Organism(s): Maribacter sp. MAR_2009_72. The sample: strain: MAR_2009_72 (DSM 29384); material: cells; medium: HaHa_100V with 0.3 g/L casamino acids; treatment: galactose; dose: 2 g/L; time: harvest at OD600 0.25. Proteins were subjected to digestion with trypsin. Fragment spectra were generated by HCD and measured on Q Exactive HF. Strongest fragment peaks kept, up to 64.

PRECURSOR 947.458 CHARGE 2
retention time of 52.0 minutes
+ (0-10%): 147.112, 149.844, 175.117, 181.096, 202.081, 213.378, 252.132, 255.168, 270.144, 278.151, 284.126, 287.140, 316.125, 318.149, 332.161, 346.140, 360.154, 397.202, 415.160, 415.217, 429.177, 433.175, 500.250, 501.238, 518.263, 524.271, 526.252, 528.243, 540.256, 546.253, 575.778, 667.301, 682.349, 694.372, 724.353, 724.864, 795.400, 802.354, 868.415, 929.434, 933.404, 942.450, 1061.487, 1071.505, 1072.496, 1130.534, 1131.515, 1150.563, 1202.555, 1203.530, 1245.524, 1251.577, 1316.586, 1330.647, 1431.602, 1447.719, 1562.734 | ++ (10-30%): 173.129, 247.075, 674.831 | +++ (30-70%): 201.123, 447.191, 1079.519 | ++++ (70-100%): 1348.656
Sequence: SLMDVPTAPNGEKFEMK - 99%
PTMs: none | Explained intensity: 73% | Cleavages seen: 11 of 16 | Residues whose order the peaks leave open: S1-L2, P9-N10, G11-E12, K13-E15
What each peak is: 147.112 [y1] | 173.129 [a2] | 201.123 [b2] | 247.075 [MD internal] | 252.132 [PTA-H2O internal] | 270.144 [PTA internal] | 278.151 [y2] | 332.161 [b3] | 346.140 [MDV internal] | 360.154 [LMD internal] | 429.177 [b4-H2O] | 447.191 [b4] | 518.263 [a5] | 528.243 [b5-H2O] | 540.256 [y9^2+] | 546.253 [b5] | 575.778 [y10^2+] | 674.831 [y12^2+] | 682.349 [y5] | 724.353 [y13^2+] | 868.415 [y7] | 1061.487 [y9-H2O] | 1079.519 [y9] | 1150.563 [y10] | 1251.577 [y11] | 1330.647 [y12-H2O] | 1348.656 [y12] | 1447.719 [y13] | 1562.734 [y14]